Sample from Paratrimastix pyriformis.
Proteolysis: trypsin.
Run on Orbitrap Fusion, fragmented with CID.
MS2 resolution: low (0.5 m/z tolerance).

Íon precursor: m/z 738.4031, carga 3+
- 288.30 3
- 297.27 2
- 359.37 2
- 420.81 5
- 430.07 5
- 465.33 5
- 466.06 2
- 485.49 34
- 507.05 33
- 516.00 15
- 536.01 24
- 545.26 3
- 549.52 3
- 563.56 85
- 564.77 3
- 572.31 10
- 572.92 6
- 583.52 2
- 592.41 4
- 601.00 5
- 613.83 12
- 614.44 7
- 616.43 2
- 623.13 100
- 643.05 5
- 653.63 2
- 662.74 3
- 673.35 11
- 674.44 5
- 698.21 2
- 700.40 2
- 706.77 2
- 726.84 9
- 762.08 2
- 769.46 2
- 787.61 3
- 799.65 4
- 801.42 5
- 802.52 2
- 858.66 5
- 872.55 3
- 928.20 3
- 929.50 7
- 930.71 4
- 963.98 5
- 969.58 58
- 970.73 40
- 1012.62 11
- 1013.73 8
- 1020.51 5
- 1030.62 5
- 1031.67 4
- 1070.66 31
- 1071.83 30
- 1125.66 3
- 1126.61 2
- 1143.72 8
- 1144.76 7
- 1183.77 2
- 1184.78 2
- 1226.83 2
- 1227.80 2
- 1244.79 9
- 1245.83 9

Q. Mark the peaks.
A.
* 288.30 = y2
* 359.37 = y3
* 485.49 = y10(2+)
* 516.00 = b8(2+)
* 536.01 = y11(2+)
* 572.31 = b9(2+)
* 592.41 = y12(2+)
* 613.83 = b10-H2O(2+)
* 616.43 = y6
* 623.13 = b10(2+)
* 643.05 = y13(2+)
* 673.35 = y7
* 674.44 = y7+i
* 700.40 = b4
* 787.61 = b5
* 799.65 = b14(2+)
* 801.42 = y8
* 802.52 = y8+i
* 858.66 = b6
* 872.55 = y9
* 928.20 = b17(2+)
* 929.50 = b7
* 969.58 = y10
* 970.73 = y10+i
* 1012.62 = b8-H2O
* 1013.73 = b8-H2O+i
* 1030.62 = b8
* 1031.67 = b8+i
* 1070.66 = y11
* 1125.66 = b9-H2O
* 1126.61 = b9-H2O+i
* 1143.72 = b9
* 1144.76 = b9+i
* 1183.77 = y12
* 1184.78 = y12+i
* 1226.83 = b10-H2O
* 1227.80 = b10-H2O+i
* 1244.79 = b10
* 1245.83 = b10+i

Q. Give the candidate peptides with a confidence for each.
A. (tmt)-IIDESAATITPAQGADAALR
ID confidence: almost certain, 99%

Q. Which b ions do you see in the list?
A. b4, b5, b6, b7, b8, b9, b10, b14 and b17.

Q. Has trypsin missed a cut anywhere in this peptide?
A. There are none.

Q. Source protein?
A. 3-ketodihydrosphingosine reductase (PAPYR_7502, A0ABQ8UCV7), residues 367 to 386.